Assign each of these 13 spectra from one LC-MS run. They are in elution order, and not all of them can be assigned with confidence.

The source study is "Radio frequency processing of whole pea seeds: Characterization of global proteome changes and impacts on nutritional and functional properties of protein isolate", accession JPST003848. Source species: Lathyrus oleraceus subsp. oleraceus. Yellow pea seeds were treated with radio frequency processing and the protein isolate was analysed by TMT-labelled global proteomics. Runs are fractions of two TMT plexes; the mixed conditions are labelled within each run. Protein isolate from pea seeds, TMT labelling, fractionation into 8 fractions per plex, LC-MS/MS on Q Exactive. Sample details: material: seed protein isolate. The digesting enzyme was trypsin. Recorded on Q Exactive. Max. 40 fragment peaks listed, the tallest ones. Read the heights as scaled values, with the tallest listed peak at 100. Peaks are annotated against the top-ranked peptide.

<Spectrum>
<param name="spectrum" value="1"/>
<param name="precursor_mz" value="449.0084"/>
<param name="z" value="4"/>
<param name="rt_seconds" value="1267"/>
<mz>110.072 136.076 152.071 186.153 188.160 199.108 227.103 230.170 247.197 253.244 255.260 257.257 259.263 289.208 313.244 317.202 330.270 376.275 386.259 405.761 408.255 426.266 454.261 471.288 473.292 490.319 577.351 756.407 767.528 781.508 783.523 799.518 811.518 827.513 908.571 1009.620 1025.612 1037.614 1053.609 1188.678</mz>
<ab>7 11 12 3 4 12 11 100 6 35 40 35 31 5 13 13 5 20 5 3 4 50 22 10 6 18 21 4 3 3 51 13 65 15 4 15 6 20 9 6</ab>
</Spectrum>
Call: unidentified

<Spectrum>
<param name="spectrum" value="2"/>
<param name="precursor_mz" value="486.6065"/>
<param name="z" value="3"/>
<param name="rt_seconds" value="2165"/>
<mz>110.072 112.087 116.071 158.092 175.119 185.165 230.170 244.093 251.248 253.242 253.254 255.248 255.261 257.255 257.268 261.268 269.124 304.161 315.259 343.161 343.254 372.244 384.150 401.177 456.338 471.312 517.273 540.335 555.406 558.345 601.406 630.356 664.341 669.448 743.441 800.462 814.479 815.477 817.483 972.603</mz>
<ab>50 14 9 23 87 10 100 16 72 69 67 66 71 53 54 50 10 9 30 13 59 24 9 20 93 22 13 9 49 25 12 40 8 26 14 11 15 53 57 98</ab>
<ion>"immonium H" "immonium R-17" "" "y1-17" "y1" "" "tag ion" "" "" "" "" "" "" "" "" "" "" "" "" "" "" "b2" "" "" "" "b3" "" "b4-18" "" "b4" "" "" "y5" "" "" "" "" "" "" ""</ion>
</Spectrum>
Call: [+229.1629]-AAVSHVN[+0.9840]QVFR, favoured, 65% or [+229.1629]-AAVSHVNQ[+0.9840]VFR, outside chance, 30%
Same sequence; the site is what is uncertain.

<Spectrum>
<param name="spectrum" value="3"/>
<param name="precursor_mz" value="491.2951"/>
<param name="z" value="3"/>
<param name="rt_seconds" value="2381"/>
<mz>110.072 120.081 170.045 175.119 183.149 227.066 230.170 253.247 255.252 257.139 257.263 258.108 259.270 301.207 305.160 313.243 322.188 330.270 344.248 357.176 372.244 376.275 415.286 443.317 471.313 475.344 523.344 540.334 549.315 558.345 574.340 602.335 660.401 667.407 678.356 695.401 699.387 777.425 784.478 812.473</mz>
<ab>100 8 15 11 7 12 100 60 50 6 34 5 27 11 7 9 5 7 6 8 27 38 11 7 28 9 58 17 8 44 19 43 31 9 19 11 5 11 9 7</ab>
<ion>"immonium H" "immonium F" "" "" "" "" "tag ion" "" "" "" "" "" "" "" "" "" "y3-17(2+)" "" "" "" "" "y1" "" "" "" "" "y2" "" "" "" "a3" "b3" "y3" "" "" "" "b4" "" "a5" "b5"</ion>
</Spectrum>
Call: [+229.1629]-SGK[+100.0160]PLHFK[+229.1629], probable, 90%
Chemical formula: C63[13C]8H112N14[15N]2O17
Precursor mass error: +2.3 ppm
Share of listed intensity explained: 47%
Bonds covered: 5 of 7
Protein: Peptidyl-prolyl cis-trans isomerase (KIW84_074055, A0A9D4VQB0)

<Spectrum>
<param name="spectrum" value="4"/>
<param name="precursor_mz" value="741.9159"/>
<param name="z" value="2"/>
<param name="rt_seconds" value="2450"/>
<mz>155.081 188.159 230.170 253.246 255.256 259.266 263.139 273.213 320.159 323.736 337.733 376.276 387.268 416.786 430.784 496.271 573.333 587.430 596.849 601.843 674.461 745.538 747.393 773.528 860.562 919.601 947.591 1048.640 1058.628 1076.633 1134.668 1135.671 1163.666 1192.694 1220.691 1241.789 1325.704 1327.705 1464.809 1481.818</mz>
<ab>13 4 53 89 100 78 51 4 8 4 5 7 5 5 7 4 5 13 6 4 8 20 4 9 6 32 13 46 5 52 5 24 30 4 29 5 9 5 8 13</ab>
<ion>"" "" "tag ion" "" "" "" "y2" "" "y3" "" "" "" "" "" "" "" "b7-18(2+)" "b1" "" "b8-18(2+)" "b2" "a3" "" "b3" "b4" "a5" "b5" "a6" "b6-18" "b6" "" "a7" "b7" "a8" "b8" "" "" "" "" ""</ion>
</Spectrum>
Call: [+229.1629]-K[+229.1629]SVSSESGPF, secure, 99%
Chemical formula: C60[13C]8H109N13[15N]2O21
Precursor mass error: +2.8 ppm
Share of listed intensity explained: 52%
Bonds covered: 8 of 9

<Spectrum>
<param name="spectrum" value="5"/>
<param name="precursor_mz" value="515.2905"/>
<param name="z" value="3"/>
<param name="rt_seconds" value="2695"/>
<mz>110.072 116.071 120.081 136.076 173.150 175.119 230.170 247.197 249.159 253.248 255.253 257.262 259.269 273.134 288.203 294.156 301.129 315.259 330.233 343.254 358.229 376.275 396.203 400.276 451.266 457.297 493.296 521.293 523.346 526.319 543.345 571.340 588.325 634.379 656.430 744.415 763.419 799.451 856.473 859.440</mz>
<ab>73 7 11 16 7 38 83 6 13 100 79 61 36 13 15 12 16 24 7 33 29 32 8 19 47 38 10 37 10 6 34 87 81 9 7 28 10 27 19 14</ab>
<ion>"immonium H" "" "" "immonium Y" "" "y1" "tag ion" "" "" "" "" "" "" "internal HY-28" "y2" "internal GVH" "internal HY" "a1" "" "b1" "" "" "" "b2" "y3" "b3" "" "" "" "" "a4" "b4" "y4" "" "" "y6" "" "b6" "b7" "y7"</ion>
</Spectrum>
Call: [+229.1629]-IGGNLDGVHYIR via the M+1 peak, secure, 99%
Chemical formula: C66[13C]4H112N19[15N]O19
Share of listed intensity explained: 60%
Bonds covered: 11 of 11
Protein: monodehydroascorbate reductase (NADH) (KIW84_070820, A0A9D4ZSE2)

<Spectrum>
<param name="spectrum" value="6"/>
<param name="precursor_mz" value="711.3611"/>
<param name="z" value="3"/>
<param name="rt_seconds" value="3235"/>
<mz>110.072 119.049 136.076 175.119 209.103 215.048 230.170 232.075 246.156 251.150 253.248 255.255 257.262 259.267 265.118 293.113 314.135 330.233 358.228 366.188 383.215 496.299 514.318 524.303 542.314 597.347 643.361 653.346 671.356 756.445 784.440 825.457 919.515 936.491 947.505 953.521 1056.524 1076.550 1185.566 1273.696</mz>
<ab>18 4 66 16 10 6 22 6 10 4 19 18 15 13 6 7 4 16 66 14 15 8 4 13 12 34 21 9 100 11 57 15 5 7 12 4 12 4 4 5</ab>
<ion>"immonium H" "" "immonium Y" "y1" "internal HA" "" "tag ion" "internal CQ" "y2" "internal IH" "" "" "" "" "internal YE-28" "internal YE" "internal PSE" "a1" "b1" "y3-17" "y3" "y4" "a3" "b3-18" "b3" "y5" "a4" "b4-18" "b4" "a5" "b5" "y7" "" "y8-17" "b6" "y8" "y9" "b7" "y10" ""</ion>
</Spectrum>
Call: [+229.1629]-QPSELYECQLDTIHAR, probable, 90%

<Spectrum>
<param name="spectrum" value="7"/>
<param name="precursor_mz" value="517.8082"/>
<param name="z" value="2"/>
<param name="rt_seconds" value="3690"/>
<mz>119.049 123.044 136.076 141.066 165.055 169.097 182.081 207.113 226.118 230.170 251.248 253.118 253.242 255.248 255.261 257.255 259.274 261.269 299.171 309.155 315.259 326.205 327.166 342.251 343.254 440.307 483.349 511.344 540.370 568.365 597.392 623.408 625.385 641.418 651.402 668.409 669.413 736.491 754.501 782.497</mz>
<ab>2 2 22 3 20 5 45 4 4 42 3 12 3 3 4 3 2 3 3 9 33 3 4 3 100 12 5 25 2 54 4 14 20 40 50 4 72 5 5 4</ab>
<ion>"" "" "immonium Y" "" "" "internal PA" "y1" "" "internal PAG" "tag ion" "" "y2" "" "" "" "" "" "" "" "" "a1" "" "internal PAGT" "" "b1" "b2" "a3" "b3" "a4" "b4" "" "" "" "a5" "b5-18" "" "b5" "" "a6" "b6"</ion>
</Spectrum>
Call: [+229.1629]-LPAGTIAY, secure, 99%
Chemical formula: C46[13C]4H80N9[15N]O13
Precursor mass error: +0.7 ppm
Share of listed intensity explained: 82%
Bonds covered: 7 of 7

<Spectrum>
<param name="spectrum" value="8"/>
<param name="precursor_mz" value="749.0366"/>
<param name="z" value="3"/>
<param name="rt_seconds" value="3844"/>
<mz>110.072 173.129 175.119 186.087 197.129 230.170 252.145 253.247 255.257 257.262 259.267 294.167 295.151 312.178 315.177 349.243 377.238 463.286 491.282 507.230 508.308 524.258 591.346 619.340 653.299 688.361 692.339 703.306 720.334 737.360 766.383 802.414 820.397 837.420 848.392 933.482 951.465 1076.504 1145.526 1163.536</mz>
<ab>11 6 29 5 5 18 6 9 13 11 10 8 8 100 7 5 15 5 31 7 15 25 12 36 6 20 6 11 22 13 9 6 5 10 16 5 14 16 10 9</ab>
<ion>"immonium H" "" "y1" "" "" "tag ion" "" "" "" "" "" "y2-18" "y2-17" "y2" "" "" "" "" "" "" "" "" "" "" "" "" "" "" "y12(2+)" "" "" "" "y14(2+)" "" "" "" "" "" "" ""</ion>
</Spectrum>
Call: [+229.1629]-M[+15.9949]VEISQRDQAEVGEDHR via the M+1 peak, probable, 90%
Chemical formula: C88[13C]4H151N28[15N]O34S
Share of listed intensity explained: 35%
Bonds covered: 4 of 16

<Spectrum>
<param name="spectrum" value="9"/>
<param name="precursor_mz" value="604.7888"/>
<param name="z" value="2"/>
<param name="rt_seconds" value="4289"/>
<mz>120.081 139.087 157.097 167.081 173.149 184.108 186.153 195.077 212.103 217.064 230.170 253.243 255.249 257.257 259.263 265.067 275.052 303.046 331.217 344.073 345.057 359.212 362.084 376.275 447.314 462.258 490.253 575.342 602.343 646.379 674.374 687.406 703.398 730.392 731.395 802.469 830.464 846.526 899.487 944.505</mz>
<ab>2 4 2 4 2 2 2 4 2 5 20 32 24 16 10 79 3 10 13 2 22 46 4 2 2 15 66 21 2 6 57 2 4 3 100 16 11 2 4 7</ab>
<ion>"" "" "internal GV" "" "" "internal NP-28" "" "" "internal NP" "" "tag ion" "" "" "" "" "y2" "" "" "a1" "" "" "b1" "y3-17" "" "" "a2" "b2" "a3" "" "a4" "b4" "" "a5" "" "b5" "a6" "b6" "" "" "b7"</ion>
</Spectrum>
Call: [+229.1629]-EMLAGVNPC[+45.9877], favoured, 65%

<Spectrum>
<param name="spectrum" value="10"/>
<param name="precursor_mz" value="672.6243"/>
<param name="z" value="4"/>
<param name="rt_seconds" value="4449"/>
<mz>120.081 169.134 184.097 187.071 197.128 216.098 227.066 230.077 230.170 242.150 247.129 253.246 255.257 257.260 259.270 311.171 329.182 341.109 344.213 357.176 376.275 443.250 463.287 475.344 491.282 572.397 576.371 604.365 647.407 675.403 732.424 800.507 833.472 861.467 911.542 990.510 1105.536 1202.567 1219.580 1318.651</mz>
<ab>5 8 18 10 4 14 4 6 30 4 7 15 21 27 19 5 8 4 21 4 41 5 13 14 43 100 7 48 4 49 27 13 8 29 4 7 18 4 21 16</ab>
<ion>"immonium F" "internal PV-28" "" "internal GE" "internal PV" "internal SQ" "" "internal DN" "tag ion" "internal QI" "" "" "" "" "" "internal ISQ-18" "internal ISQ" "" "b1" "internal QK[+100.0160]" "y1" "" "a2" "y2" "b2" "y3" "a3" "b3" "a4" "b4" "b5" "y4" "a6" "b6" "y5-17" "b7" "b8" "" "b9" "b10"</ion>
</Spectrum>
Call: [+229.1629]-NFLAGEEDNVISQIQK[+100.0160]PVK[+229.1629], probable, 90%
Chemical formula: C114[13C]8H197N27[15N]2O38
Precursor mass error: +3.6 ppm
Share of listed intensity explained: 82%
Bonds covered: 14 of 18

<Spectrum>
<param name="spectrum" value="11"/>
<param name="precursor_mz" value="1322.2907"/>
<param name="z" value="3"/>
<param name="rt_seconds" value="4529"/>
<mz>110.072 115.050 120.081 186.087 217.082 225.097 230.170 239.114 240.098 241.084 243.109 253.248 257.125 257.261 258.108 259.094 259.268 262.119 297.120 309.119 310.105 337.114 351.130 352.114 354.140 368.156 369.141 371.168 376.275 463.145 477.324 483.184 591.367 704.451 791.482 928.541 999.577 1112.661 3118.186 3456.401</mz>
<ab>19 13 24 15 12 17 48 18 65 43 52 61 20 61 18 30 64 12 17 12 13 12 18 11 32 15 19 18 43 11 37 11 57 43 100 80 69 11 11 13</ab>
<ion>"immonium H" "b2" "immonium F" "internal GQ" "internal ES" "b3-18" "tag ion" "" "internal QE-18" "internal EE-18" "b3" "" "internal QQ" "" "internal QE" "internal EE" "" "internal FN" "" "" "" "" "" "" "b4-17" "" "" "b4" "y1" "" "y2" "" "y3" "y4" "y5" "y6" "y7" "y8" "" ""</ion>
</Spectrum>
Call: GGQQQEEESEEQNEGNSVLSGFNVEFLAHSLNTK[+229.1629], probable, 90%
Chemical formula: C164[13C]4H259N46[15N]O64
Precursor mass error: -1.5 ppm
Share of listed intensity explained: 71%
Bonds covered: 11 of 33

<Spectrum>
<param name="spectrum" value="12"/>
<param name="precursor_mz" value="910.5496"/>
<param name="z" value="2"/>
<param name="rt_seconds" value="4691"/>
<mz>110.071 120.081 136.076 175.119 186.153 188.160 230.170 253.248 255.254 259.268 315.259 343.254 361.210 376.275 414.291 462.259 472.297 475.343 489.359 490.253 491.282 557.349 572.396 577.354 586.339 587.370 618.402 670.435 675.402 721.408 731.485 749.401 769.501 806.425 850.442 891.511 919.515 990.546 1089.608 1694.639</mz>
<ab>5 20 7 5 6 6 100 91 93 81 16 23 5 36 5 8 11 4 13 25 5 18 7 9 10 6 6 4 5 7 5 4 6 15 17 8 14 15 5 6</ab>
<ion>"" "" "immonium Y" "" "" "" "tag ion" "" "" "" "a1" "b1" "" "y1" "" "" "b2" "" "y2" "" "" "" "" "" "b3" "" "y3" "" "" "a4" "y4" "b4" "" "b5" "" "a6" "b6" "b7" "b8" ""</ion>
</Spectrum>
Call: [+229.1629]-IENYGLAVLEIK[+229.1629], secure, 99%
Chemical formula: C79[13C]8H144N16[15N]2O23
Precursor mass error: -0.8 ppm
Share of listed intensity explained: 40%
Bonds covered: 11 of 11
Protein: p54 protein (p54, O49927)

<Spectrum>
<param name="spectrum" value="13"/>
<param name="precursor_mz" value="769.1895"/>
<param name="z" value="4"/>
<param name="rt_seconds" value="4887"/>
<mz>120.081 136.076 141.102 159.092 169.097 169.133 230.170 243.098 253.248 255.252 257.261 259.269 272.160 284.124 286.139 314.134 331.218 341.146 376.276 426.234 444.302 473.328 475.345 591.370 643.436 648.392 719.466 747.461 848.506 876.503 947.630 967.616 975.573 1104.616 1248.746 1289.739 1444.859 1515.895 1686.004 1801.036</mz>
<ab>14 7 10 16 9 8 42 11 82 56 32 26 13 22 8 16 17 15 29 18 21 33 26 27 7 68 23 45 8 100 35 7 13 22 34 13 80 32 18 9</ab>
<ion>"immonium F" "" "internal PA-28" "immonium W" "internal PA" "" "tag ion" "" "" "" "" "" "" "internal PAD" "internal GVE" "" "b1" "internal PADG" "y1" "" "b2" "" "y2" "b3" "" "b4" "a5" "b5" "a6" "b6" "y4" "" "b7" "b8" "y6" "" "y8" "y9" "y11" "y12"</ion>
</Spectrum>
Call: [+229.1629]-TLFGVEVEPADGLAPVWDK[+229.1629]DVK[+229.1629] via the M+1 peak, secure, 99%
Chemical formula: C134[13C]12H229N28[15N]3O40
Share of listed intensity explained: 69%
Bonds covered: 16 of 21
Protein: oligopeptidase A (KIW84_023900, A0A9D5BCB2)